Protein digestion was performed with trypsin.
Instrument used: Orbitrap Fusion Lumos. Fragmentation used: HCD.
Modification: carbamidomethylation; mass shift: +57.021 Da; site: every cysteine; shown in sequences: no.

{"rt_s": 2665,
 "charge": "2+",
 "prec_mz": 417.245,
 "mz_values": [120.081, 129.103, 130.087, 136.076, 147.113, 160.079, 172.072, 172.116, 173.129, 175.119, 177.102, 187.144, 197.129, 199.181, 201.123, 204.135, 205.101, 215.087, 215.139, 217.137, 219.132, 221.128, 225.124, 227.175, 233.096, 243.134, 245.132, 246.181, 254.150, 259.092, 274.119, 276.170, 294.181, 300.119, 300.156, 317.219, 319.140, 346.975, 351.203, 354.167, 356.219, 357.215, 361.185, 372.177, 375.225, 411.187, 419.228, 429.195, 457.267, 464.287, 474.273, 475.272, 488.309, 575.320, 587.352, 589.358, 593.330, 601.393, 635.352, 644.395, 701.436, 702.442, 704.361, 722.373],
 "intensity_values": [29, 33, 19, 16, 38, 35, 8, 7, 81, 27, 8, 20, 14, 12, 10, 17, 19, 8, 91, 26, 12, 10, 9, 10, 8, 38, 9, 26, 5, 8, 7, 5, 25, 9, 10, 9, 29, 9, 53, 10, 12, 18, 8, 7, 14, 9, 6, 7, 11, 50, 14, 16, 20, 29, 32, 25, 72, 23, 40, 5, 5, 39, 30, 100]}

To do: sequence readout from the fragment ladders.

Since the precursor at m/z 417.245 has charge 2+, its neutral mass is 832.475 Da.

Beginning at water plus a proton (19.018), read the y ions from the C-terminus:
y1 147.113: +128.095 = K
y2 246.181: +99.068 = V
y3 375.225: +129.044 = E
y4 488.309: +113.084 = L/I
y5 601.393: +113.084 = L/I
y6 702.442: +101.049 = T
From the end of the y ladder to the whole peptide (MH+): 131.04 = M

The peptide matched here is MTLIEVK; its mass is calculated as 832.473 Da. Caveat: nothing in these steps tells L from I.

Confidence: confident
Labelled peaks: y1 147.11; y2 246.18; y3 375.23; y4 488.31; y5 601.39; y6 702.44; b2 233.10; y1-H2O 129.10; y1-NH3 130.09; y3-H2O 357.22; b2-H2O 215.09; a2 205.10
Probable second peptide in the scan: LEELGFK, charge 2, m/z 418.23; its peaks: b2 243.13; y2 294.18; y3 351.20; b3 372.18; y4 464.29; y5 593.33; y6 722.37